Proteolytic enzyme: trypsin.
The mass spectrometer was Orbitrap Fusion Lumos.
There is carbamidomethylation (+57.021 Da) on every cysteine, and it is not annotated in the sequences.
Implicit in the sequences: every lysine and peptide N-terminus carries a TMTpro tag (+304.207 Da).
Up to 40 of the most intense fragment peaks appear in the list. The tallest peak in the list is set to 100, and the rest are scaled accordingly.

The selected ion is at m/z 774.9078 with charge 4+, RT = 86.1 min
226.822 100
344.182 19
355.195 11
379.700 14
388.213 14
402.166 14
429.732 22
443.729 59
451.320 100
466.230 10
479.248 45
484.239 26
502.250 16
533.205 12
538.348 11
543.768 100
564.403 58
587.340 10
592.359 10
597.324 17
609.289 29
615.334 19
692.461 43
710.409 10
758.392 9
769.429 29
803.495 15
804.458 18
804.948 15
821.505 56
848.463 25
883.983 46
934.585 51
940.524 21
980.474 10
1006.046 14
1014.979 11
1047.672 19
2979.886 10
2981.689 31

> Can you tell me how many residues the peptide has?
The peptide is 23 residues long.

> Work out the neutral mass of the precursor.
3095.602 Da; that is (m/z − 1.00728) times 4.

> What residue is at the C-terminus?
K, that is, lysine.

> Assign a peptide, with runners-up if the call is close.
- MHGGAQAEMIASAPEEIRDLFSK | high

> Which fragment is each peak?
{"y1+ +K": 451.320, "y2+ +S": 538.348, "y10++": 769.429, "y11++ +A": 804.948, "y12++ +S": 848.463, "y13++ +A": 883.983, "y14++ +I": 940.524, "y15++ +M": 1006.046, "b4++": 344.182, "b5+ +A": 758.392, "b5++": 379.700, "b6++ +Q": 443.729, "b7++ +A": 479.248, "b8++ +E": 543.768, "b9++ +M": 609.289}

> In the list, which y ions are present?
y1, y2, y10, y11, y12, y13, y14 and y15.